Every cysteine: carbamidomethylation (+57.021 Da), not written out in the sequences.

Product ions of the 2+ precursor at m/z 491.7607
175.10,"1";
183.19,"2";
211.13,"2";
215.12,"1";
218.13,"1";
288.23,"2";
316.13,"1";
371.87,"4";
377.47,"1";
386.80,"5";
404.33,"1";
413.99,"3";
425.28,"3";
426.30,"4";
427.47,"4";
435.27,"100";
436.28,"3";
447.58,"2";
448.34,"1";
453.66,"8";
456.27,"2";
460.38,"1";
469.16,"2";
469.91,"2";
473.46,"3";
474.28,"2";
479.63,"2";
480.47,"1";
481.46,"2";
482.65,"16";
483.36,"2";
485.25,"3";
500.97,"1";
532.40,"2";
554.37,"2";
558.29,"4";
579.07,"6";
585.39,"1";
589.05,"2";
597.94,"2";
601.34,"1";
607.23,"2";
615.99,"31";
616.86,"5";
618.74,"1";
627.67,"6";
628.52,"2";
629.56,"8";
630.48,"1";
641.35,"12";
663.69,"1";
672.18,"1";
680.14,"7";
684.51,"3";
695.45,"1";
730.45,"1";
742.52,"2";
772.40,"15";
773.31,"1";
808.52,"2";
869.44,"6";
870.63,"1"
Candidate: IPMSEHIR
Conf.: 99%
Mods: none; Calculated monoisotopic mass: 981.5066 Da; Precursor mass error: +0.3 ppm; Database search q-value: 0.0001; From protein: Putative tRNA (cytidine(34)-2'-O)-methyltransferase (NWMN_1747, A0A0H3K911); Residues: 124-131
Annotated peaks:
425.28	y3 +HIR
641.35	y5 +SE
772.40	y6 +M
386.80	y6++
869.44	y7 +P
435.27	y7++
211.13	b2 +IP
558.29	b5 +MSE
808.52	b7 +HI
482.65	p-H2O++
773.31	y6 13C
870.63	y7 13C

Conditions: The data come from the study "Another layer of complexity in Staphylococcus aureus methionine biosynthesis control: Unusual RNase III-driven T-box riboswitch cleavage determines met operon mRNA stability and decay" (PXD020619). Organism: Staphylococcus aureus subsp. aureus str. Newman. Sample conditions: strain: Newman; material: cells; medium: chemically defined medium without methionine; treatment: methionine addition after methionine deprivation; dose: 10 mM methionine; time: 240 min after methionine addition; method: Orbitrap Elite, label-free. Digestion: trypsin. Fragmentation used: CID. Fragment tolerance: 0.5 m/z.